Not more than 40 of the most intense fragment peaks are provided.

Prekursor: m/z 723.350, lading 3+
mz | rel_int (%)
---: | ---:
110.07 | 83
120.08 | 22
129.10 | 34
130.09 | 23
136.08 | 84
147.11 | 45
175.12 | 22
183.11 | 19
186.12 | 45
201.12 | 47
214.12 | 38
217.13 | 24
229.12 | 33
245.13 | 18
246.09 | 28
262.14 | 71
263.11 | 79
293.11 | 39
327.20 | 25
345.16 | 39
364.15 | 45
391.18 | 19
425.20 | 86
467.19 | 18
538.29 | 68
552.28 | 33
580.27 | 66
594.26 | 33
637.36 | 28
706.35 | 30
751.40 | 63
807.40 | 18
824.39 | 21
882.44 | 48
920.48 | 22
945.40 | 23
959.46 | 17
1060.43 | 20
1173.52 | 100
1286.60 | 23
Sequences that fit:
#1 LDDVHPFYADLMNVLYDK, 99%
PTMs: none | Formula: C100H146N22O30S | Calculated mass: 2167.0296 Da | Cleavages seen: 11 of 17
Matched peaks: 147.11 -> y_1 | 262.14 -> y_2 | 425.20 -> y_3 | 538.29 -> y_4 | 637.36 -> y_5 | 751.40 -> y_6 | 882.44 -> y_7 | 229.12 -> b_2 | 580.27 -> b_5 | 824.39 -> b_7 | 1173.52 -> b_10 | 1286.60 -> b_11 | 129.10 -> y_1-H2O | 130.09 -> y_1-NH3 | 201.12 -> a_2 | 552.28 -> a_5 | 186.12 -> int(NV-CO) | 214.12 -> int(NV) | 217.13 -> int(PF-CO) | 245.13 -> int(PF) | 246.09 -> int(MN) | 327.20 -> int(NVL) | 345.16 -> int(MNV) | 467.19 -> int(DDVH) | 594.26 -> int(PFYAD) | 110.07 -> immonium H | 120.08 -> immonium F | 136.08 -> immonium Y

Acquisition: Species in the dataset: Spodoptera frugiperda and Trichoplusia ni. The sample was digested using trypsin. Fragment peaks have been charge-reduced to 1+ wherever their charge could be determined.